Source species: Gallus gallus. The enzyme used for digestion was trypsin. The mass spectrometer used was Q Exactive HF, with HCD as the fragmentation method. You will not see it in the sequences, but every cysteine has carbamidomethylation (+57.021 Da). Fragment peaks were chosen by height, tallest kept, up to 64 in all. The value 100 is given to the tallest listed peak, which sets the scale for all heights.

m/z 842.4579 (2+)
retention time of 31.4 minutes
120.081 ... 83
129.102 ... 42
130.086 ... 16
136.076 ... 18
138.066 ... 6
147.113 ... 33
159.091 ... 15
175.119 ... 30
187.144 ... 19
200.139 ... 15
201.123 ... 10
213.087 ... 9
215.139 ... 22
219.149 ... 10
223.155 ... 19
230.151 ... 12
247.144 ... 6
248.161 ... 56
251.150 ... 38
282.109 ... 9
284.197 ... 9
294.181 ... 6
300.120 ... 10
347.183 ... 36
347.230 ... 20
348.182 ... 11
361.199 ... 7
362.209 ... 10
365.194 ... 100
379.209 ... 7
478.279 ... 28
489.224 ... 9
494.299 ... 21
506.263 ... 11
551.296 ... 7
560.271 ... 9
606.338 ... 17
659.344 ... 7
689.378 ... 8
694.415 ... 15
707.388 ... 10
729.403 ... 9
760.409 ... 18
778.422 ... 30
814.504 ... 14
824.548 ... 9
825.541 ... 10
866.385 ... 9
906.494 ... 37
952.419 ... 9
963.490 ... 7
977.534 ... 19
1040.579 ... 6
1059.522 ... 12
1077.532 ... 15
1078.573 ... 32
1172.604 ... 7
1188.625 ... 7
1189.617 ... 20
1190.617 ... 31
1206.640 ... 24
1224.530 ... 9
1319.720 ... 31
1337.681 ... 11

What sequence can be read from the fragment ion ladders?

Since the precursor at m/z 842.4579 has charge 2+, its neutral mass is 1682.901 Da.

y-ion series, C-terminus onward, starting at 19.018 (water plus a proton):
y1 147.113: +128.095 = K
y2 248.161: +101.048 = T
y3 347.230: +99.069 = V
y4 494.299: +147.069 = F
y6 694.415: +200.116 = possibly L/I + S, or T + V (order not shown)
y8 906.494: +212.079 = possibly D + P (order not shown)
y9 977.534: +71.040 = A
y10 1078.573: +101.039 = T
y11 1206.640: +128.067 = Q
y12 1319.720: +113.080 = L/I
Interval from the last y ion to the full peptide (MH+): 364.19 = a gap of unknown composition

b ions read from the N-terminal end; the starting point is a proton (1.007):
b? 365.194: +364.187 = a gap of unknown composition
b? 478.279: +113.085 = L/I
b? 606.338: +128.059 = Q
b? 707.388: +101.050 = T
b? 778.422: +71.034 = A
b? 1077.532: +299.110 = a gap of unknown composition
b? 1190.617: +113.085 = L/I
b? 1337.681: +147.064 = F
Difference between MH+ less water and the last b ion: 328.22 = a gap of unknown composition

b 1077.532 plus y 694.415 differs from the neutral mass plus two protons by 87.03 = S

That gives [364.187]LQTA[212.079]SLFVTK; these steps do not settle the rest. L = Leu or Ile.

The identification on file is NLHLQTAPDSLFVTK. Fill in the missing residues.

364.187: NLH, 364.186 by calculation
212.079: PD, 212.080 by calculation
The whole peptide comes to 1682.899 Da, against 1682.901 measured.

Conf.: near certain, 99%
Explained peaks: {"immonium F": 120.081, "y1-18": 129.102, "y1-17": 130.086, "y1": 147.113, "a2": 200.139, "int. SL": 201.123, "int. PD": 213.087, "int. FV-28": 219.149, "int. LH-28": 223.155, "y2-18": 230.151, "int. FV": 247.144, "y2": 248.161, "int. LH": 251.150, "int. PDS-18": 282.109, "int. PDS": 300.120, "b3-18": 347.183, "y3": 347.230, "b3": 365.194, "int. HLQ": 379.209, "b4": 478.279, "y4": 494.299, "int. PDSLF": 560.271, "b5": 606.338, "int. PDSLFV": 659.344, "b6-18": 689.378, "y6": 694.415, "b6": 707.388, "b7-18": 760.409, "b7": 778.422, "y8": 906.494, "y9": 977.534, "b10-18": 1059.522, "b10": 1077.532, "y10": 1078.573, "b11-18": 1172.604, "y11-18": 1188.625, "y11-17": 1189.617, "b11": 1190.617, "y11": 1206.640, "y12": 1319.720, "b12": 1337.681}